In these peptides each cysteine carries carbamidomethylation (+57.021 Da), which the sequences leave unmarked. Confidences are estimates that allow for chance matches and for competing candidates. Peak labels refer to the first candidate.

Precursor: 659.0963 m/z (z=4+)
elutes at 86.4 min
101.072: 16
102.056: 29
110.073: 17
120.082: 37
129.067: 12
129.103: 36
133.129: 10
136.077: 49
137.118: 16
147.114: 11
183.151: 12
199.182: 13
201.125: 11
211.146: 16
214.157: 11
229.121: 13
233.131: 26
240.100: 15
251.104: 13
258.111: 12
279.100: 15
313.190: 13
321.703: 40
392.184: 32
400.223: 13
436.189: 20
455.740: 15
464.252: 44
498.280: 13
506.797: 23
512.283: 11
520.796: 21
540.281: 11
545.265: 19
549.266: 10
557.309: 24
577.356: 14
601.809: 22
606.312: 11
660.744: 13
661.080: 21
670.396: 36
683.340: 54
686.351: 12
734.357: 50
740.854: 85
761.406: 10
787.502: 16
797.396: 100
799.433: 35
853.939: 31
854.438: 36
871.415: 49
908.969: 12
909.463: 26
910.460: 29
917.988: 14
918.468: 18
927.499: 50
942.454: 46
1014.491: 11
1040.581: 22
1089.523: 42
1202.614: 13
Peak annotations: y(1) 147.11, y(3) 436.19, y(6) 734.36, y(7) 871.42, y(8) 942.45, y(9) 1089.52, y(9)++ 545.27, y(10) 1202.61, y(10)++ 601.81, y(11)++ 683.34, y(12)++ 740.85, y(13)++ 797.40, y(14)++ 853.94, b(2)++ 129.10, b(5) 557.31, b(6) 670.40, b(7) 799.43, b(7)++ 400.22, b(8) 927.50, b(8)++ 464.25, b(9) 1040.58, b(9)++ 520.80, y(15)-H2O++ 908.97, y(15)-NH3++ 909.46, b(5)-NH3 540.28, b(8)-NH3++ 455.74, b(9)-NH3++ 512.28, int LD-CO 201.13, int LD 229.12, int EQ-H2O 240.10, int DY-CO 251.10, int EQ 258.11, int DY 279.10, int LDY 392.18, Q immonium 101.07, E immonium 102.06, H immonium 110.07, F immonium 120.08, Y immonium 136.08, y(14)++ isotope 854.44
Best hit: KKGENIEQILDYLFAHGQLCEK (0.99)
Modifications: only the fixed ones | Precursor error: +9.2 ppm | Cleavages seen: 15 of 21 | Organism: Homo sapiens | Observed mass: 2632.356 Da

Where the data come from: The biological source of the sample is Homo sapiens. Conditions of this sample: extract: whole proteome; method: triplex SILAC (light/medium/heavy), basic reversed-phase fractionation, Q Exactive; silac mix: light lenalidomide 1 uM, medium lenalidomide 10 uM, heavy DMSO; fraction: 03. Proteolytic enzyme: trypsin. Precursors were fragmented using HCD.